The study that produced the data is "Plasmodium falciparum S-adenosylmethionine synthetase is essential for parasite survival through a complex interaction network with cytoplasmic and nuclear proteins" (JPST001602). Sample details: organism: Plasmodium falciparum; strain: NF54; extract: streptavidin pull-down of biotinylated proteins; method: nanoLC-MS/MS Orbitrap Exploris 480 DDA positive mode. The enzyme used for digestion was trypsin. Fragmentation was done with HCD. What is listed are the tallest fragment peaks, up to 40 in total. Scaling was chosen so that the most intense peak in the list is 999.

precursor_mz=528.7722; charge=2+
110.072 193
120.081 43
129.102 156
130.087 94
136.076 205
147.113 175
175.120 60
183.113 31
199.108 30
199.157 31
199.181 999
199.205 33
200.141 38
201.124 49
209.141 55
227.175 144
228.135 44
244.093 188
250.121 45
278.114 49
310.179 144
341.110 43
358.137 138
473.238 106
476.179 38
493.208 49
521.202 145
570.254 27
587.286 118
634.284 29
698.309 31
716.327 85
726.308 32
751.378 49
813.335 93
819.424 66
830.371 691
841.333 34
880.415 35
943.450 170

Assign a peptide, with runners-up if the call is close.
LINENYYK (confidence 99%)

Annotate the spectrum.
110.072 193 ?
120.081 43 ?
129.102 156 y1-H2O
130.087 94 y1-NH3
136.076 205 Y immonium
147.113 175 y1
175.120 60 ?
183.113 31 ?
199.108 30 ?
199.157 31 ?
199.181 999 a2
199.205 33 ?
200.141 38 int. IN-CO
201.124 49 ?
209.141 55 ?
227.175 144 b2
228.135 44 int. IN
244.093 188 int. NE
250.121 45 int. NY-CO
278.114 49 int. NY
310.179 144 y2
341.110 43 ?
358.137 138 int. NEN
473.238 106 y3
476.179 38 ?
493.208 49 ?
521.202 145 int. NENY
570.254 27 y4-NH3
587.286 118 y4
634.284 29 ?
698.309 31 y5-H2O
716.327 85 y5
726.308 32 ?
751.378 49 ?
813.335 93 y6-NH3
819.424 66 ?
830.371 691 y6
841.333 34 ?
880.415 35 ?
943.450 170 y7